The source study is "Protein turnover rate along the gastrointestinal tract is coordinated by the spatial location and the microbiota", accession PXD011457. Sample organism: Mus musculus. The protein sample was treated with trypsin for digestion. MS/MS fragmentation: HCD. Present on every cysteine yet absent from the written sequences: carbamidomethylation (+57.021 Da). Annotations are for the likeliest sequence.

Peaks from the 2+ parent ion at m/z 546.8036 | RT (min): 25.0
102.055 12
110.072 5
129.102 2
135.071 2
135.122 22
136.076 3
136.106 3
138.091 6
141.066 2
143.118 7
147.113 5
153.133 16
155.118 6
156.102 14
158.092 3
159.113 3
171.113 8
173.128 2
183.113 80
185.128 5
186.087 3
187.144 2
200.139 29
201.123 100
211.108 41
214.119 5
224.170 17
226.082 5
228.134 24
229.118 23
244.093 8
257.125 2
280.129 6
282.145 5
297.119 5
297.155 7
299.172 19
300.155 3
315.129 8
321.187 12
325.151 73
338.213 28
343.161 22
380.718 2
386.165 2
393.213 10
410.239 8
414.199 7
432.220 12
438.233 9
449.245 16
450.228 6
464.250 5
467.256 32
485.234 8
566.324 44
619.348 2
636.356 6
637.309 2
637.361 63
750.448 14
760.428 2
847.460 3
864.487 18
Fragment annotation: 153.133 -> y1+ +K[+6.0201], 224.170 -> y2+ +A, 338.213 -> y3+ +N, 467.256 -> y4+ +E, 566.324 -> y5+ +V, 637.361 -> y6+ +A, 750.448 -> y7+ +L, 864.487 -> y8+ +N, 229.118 -> b2+ +EV, 343.161 -> b3+ +N, 135.122 -> y1-H2O+, 136.106 -> y1-NH3+, 321.187 -> y3-NH3+, 449.245 -> y4-H2O+, 450.228 -> y4-NH3+, 619.348 -> y6-H2O+, 847.460 -> y8-NH3+, 211.108 -> b2-H2O+, 325.151 -> b3-H2O+, 438.233 -> b4-H2O+, 102.055 -> a1+, 201.123 -> a2+, 143.118 -> int(AV-CO), 158.092 -> int(NA-CO), 171.113 -> int(AV), 185.128 -> int(LA), 186.087 -> int(NA), 200.139 -> int(NL-CO), 214.119 -> int(VN), 226.082 -> int(EN-H2O), 228.134 -> int(NL), 244.093 -> int(EN), 282.145 -> int(AVE-H2O), 297.119 -> int(ENA-H2O), 299.172 -> int(NLA), 300.155 -> int(AVE), 315.129 -> int(ENA), 414.199 -> int(AVEN)
Peptide call: EVNLAVENAK[+6.0201]
Match probability: 99%
Mods: a heavy SILAC label on K10; Chemical formula: C40[13C]6H79N13O17; Bond coverage: 8 of 9; Taxon: Mus musculus; Measured neutral mass: 1091.593 Da; Order not shown by the fragments: E1-V2